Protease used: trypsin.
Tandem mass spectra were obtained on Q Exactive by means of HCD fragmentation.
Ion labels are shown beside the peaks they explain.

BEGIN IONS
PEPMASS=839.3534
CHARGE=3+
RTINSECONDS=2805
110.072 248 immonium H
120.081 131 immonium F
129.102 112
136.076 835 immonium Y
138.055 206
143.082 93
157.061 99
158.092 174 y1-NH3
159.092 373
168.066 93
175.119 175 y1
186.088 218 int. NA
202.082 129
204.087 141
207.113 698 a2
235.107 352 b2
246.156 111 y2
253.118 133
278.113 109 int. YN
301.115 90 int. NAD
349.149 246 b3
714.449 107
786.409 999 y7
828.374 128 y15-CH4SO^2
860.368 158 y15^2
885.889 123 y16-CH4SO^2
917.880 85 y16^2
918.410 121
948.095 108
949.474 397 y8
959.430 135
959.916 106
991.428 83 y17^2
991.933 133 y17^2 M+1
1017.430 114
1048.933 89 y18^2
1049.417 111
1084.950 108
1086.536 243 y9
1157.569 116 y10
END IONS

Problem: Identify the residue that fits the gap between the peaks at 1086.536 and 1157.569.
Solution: A residue mass of 71.037, that of alanine (A), matches the observed gap of 71.033.

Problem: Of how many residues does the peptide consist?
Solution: It contains 22 residues.

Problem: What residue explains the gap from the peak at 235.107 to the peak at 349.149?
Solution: The difference is 114.042, which corresponds to asparagine (N), residue mass 114.043.

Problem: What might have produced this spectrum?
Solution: AYNADFDGDEM(+15.99)NAHYPQSEVAR (near certain)

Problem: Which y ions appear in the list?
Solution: y1, y2, y7, y8, y9, y10, y15, y16, y17 and y18.

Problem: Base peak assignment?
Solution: m/z 786.409 is assigned as y7, that is, the last 7 residues (PQSEVAR), charge 1+.

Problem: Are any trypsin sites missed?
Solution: No, none.